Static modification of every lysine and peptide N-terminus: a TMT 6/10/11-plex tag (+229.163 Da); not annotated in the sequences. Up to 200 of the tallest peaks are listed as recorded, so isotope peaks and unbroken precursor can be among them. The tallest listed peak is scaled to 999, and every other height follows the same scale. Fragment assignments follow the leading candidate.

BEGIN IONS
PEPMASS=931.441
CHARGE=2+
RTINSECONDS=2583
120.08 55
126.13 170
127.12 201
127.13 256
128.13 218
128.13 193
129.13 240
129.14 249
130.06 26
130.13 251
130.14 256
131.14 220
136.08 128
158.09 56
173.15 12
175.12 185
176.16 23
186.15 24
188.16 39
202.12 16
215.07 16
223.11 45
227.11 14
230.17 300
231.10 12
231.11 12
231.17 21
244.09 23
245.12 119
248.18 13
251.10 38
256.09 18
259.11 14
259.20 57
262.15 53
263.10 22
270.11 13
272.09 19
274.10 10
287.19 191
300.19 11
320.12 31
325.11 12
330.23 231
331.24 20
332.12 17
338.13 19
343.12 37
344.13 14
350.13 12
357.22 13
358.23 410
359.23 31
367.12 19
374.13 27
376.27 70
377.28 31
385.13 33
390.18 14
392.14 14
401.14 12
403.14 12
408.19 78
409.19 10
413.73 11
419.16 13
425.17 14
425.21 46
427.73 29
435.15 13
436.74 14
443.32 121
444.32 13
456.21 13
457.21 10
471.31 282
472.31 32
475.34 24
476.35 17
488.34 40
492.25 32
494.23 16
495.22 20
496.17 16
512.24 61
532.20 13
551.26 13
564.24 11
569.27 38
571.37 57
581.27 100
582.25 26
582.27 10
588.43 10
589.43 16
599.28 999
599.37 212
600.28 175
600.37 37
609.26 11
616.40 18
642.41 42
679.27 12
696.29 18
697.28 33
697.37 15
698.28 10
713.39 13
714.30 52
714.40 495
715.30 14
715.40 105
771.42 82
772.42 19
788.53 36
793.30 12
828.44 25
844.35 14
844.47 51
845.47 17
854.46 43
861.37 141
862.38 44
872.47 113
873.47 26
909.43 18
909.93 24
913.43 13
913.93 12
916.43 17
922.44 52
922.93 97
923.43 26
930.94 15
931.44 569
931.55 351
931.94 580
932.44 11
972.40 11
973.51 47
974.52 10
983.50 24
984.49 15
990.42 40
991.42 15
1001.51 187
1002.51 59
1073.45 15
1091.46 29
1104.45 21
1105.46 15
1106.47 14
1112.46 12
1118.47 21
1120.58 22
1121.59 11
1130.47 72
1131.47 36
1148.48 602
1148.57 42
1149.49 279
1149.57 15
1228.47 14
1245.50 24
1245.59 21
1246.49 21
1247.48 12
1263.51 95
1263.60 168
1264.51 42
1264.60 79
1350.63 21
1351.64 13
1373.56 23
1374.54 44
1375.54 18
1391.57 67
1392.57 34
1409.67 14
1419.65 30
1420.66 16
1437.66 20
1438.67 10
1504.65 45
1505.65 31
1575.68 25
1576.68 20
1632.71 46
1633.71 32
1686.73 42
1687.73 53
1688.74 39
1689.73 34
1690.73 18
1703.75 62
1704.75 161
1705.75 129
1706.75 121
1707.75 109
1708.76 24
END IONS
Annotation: 175.12 -> y1+ +R; 262.15 -> y2+ +S; 425.21 -> y3+ +Y; 512.24 -> y4+ +S; 599.28 -> y5+ +S; 714.30 -> y6+ +D; 861.37 -> y7+ +F; 990.42 -> y8+ +E; 1091.46 -> y9+ +T; 1148.48 -> y10+ +G; 1263.51 -> y11+ +D; 1391.57 -> y12+ +Q; 696.29 -> y12++; 1504.65 -> y13+ +L; 1575.68 -> y14+ +A; 287.19 -> b1+ +G; 358.23 -> b2+ +A; 471.31 -> b3+ +L; 599.37 -> b4+ +Q; 714.40 -> b5+ +D; 771.42 -> b6+ +G; 872.47 -> b7+ +T; 1001.51 -> b8+ +E; 1148.57 -> b9+ +F; 1263.60 -> b10+ +D; 1350.63 -> b11+ +S; 1437.66 -> b12+ +S; 158.09 -> y1-NH3+; 245.12 -> y2-NH3+; 408.19 -> y3-NH3+; 494.23 -> y4-H2O+; 495.22 -> y4-NH3+; 581.27 -> y5-H2O+; 582.25 -> y5-NH3+; 697.28 -> y6-NH3+; 844.35 -> y7-NH3+; 972.40 -> y8-H2O+; 1073.45 -> y9-H2O+; 1130.47 -> y10-H2O+; 1245.50 -> y11-H2O+; 1246.49 -> y11-NH3+; 1373.56 -> y12-H2O+; 1374.54 -> y12-NH3+; 697.37 -> b5-NH3+; 854.46 -> b7-H2O+; 983.50 -> b8-H2O+; 1245.59 -> b10-H2O+; 1419.65 -> b12-H2O+; 259.20 -> a1+; 330.23 -> a2+; 443.32 -> a3+; 571.37 -> a4+; 844.47 -> a7+; 973.51 -> a8+; 1120.58 -> a9+; 1409.67 -> a12+; 922.44 -> prec-H2O++; 922.93 -> prec-NH3++; 931.44 -> prec++; 223.11 -> internal SY-CO; 231.10 -> internal TE; 244.09 -> internal QD; 251.10 -> internal SY; 256.09 -> internal DGT-H2O; 263.10 -> internal FD; 274.10 -> internal DGT; 320.12 -> internal SSY-H2O; 332.12 -> internal FDS-H2O; 338.13 -> internal SSY; 350.13 -> internal FDS; 374.13 -> internal EFD-H2O; 392.14 -> internal EFD; 403.14 -> internal DGTE; 425.17 -> internal SSYS; 120.08 -> Imm-F; 136.08 -> Imm-Y; 230.17 -> intact tag; 126.13 -> tag reporter; 127.12 -> tag reporter; 127.13 -> tag reporter; 128.13 -> tag reporter; 128.13 -> tag reporter; 129.13 -> tag reporter; 129.14 -> tag reporter; 130.13 -> tag reporter; 130.14 -> tag reporter; 131.14 -> tag reporter; 231.17 -> intact tag M+1; 331.24 -> a2+ M+1; 359.23 -> b2+ M+1; 409.19 -> y3-NH3+ M+1; 444.32 -> a3+ M+1; 472.31 -> b3+ M+1; 582.27 -> y5-H2O+ M+1; 600.28 -> y5+ M+1; 600.37 -> b4+ M+1; 698.28 -> y6-NH3+ M+1; 715.30 -> y6+ M+1; 715.40 -> b5+ M+1; 772.42 -> b6+ M+1; 845.47 -> a7+ M+1; 862.38 -> y7+ M+1; 873.47 -> b7+ M+1; 931.94 -> prec++ M+1; 932.44 -> prec++ M+2; 974.52 -> a8+ M+1; 991.42 -> y8+ M+1; 1002.51 -> b8+ M+1; 1121.59 -> a9+ M+1; 1131.47 -> y10-H2O+ M+1; 1149.49 -> y10+ M+1; 1149.57 -> b9+ M+1; 1247.48 -> y11-NH3+ M+1; 1264.51 -> y11+ M+1; 1264.60 -> b10+ M+1; 1351.64 -> b11+ M+1; 1375.54 -> y12-NH3+ M+1; 1392.57 -> y12+ M+1; 1420.66 -> b12-H2O+ M+1; 1438.67 -> b12+ M+1; 1505.65 -> y13+ M+1; 1576.68 -> y14+ M+1
Top candidate: GALQDGTEFDSSYSR
Assignment confidence: 0.99
Calculated mass: 1860.8693 Da; Intensity explained: 83%; Bond coverage: 14 of 14; Protein: peptidylprolyl isomerase (Dmel\CG14715, Q9VGK3); Protein's organism: Drosophila melanogaster; Measured neutral mass: 1860.867 Da

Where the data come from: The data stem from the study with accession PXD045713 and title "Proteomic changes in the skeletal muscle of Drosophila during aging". The sample originates from Drosophila melanogaster. Recorded for this sample: run type: fraction series; strain: w1118; material: thorax (skeletal muscle), male; mixed conditions: age 1 week and 8 weeks; fraction: 2. The proteins had been digested by trypsin. Recorded with HCD fragmentation (instrument: Orbitrap Fusion).